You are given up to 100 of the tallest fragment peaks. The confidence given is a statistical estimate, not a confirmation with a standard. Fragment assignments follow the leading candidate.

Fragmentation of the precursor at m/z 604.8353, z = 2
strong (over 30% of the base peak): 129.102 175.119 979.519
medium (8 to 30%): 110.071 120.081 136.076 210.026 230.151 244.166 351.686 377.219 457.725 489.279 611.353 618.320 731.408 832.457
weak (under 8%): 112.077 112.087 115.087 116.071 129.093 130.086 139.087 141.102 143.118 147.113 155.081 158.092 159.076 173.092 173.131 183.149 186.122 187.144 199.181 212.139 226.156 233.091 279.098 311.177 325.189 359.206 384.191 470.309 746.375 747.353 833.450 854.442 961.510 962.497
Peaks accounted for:
m/z 112.087: imm R-NH3
m/z 120.081: imm F
m/z 158.092: y1-NH3
m/z 175.119: y1
m/z 212.139: b2-H2O
m/z 230.151: b2
m/z 359.206: b3-H2O
m/z 377.219: b3
m/z 489.279: y4
m/z 618.320: y5
m/z 731.408: y6
m/z 832.457: y7
m/z 961.510: y8-H2O
m/z 962.497: y8-NH3
m/z 979.519: y8
Peptide candidates:
- TKFTIENVTR (very high)
Modified residues: none; Chemical formula: C53H89N15O17; Monoisotopic mass: 1207.6561 Da; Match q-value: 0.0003; Observed mass: 1207.656 Da

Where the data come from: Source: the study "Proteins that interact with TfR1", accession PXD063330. Species of origin: Homo sapiens. Recorded for this sample: material: cell lysate immunoprecipitate; genotype: stable Flag-TfR1 expression; treatment: anti-Flag pull-down (bait Flag-TfR1); extract: anti-Flag immunoprecipitation, gel-excised tryptic digest. For digestion, trypsin was used. Spectra from Q Exactive, fragmentation method HCD.